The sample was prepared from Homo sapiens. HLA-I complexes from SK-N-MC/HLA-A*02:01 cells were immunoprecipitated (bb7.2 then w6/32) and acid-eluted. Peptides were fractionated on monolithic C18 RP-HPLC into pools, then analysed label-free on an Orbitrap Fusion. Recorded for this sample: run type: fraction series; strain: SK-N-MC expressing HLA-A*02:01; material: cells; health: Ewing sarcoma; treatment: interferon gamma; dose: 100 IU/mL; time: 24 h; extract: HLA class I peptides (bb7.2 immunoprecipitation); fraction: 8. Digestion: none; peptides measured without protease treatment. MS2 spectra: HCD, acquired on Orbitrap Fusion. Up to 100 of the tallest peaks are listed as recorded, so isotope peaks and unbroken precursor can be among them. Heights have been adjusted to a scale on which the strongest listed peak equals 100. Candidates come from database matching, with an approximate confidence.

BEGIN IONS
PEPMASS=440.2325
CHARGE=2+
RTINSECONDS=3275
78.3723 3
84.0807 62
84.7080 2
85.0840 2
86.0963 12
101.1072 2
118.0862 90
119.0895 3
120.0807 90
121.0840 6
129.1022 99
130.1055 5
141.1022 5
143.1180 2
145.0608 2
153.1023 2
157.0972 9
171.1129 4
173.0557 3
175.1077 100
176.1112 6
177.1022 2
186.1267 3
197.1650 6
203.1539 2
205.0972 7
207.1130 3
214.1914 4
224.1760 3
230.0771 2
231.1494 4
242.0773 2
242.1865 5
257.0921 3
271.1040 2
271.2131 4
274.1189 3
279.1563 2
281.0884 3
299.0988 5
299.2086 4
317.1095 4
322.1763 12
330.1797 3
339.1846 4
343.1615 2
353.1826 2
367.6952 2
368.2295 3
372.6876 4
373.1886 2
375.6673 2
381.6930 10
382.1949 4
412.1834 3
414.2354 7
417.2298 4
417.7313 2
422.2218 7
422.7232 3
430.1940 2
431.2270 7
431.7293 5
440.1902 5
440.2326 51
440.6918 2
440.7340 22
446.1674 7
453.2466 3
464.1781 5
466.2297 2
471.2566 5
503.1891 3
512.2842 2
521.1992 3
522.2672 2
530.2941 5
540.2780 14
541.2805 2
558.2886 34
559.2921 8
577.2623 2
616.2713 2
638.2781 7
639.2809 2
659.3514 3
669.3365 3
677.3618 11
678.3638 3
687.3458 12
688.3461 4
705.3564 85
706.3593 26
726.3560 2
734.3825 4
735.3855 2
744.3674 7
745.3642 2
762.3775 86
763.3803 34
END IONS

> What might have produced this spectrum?
1. KLGDGSFGV, 99%

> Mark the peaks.
118.0862 -> y1, 175.1077 -> y2, 322.1763 -> y3, 466.2297 -> y5, 638.2781 -> y7, 242.1865 -> b2, 299.2086 -> b3, 414.2354 -> b4, 471.2566 -> b5, 558.2886 -> b6, 705.3564 -> b7, 353.1826 -> b7++, 762.3775 -> b8, 381.6930 -> b8++, 157.0972 -> y2-H2O, 224.1760 -> b2-H2O, 453.2466 -> b5-H2O, 540.2780 -> b6-H2O, 687.3458 -> b7-H2O, 744.3674 -> b8-H2O, 372.6876 -> b8-H2O++, 101.1072 -> a1, 214.1914 -> a2, 271.2131 -> a3, 530.2941 -> a6, 677.3618 -> a7, 734.3825 -> a8, 431.2270 -> p-H2O++, 440.2326 -> p++, 143.1180 -> internal-LG-CO, 145.0608 -> internal-GS, 171.1129 -> internal-LG, 173.0557 -> internal-GD, 177.1022 -> internal-FG-CO, 205.0972 -> internal-FG, 230.0771 -> internal-GDG, 317.1095 -> internal-GDGS, 343.1615 -> internal-LGDG, 84.0807 -> Imm-K-NH3, 86.0963 -> Imm-L/I, 120.0807 -> Imm-F, 85.0840 -> Imm-K-NH3 iso1, 119.0895 -> y1 iso1, 121.0840 -> Imm-F iso1, 176.1112 -> y2 iso1, 373.1886 -> b8-H2O++ iso1, 382.1949 -> b8++ iso1, 431.7293 -> p-H2O++ iso1, 440.7340 -> p++ iso1, 541.2805 -> b6-H2O iso1, 559.2921 -> b6 iso1, 639.2809 -> y7 iso1, 678.3638 -> a7 iso1, 688.3461 -> b7-H2O iso1, 706.3593 -> b7 iso1, 735.3855 -> a8 iso1, 745.3642 -> b8-H2O iso1, 763.3803 -> b8 iso1

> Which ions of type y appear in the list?
y1, y2, y3, y5 and y7.